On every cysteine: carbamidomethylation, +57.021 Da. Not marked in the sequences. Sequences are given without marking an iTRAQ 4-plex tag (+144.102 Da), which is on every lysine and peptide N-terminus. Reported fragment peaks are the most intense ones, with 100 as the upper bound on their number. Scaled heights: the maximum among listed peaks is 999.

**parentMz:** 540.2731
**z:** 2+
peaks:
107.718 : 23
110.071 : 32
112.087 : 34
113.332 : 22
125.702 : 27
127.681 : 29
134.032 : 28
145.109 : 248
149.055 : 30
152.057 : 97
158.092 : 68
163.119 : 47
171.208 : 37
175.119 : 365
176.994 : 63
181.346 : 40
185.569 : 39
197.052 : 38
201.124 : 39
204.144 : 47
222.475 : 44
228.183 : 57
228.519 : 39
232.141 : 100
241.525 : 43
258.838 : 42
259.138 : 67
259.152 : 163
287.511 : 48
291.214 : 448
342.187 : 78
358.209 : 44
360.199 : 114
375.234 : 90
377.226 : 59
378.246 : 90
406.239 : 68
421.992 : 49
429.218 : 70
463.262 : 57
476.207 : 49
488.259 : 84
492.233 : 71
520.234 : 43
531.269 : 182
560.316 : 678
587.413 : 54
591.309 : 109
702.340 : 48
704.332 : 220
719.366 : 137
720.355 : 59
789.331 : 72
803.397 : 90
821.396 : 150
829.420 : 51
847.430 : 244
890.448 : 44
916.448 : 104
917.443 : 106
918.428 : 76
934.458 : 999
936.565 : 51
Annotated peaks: y1 at 291.214, y2 at 406.239, y3 at 463.262, y4 at 560.316, y5 at 720.355, y6 at 821.396, b1 at 259.152, b2 at 360.199, b3 at 520.234, b6 at 789.331, y5-H2O at 702.340, b2-H2O at 342.187, a3 at 492.233, precursor-H2O^2+ at 531.269, cleaved tag at 145.109
Top candidate: NTCPGDK
Reliability: very strong, 99%
Chemical formula: C38[13C]6H74N12[15N]2O15S
Monoisotopic mass: 1078.5321 Da
Matched intensity: 36%
Source protein: Serine hydroxymethyltransferase, cytosolic (Shmt1, P50431)
Location: 381-387
Measured neutral mass: 1078.532 Da

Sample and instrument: The sample was prepared from Mus musculus. Proteins were subjected to digestion with trypsin. The spectra were recorded on Q Exactive.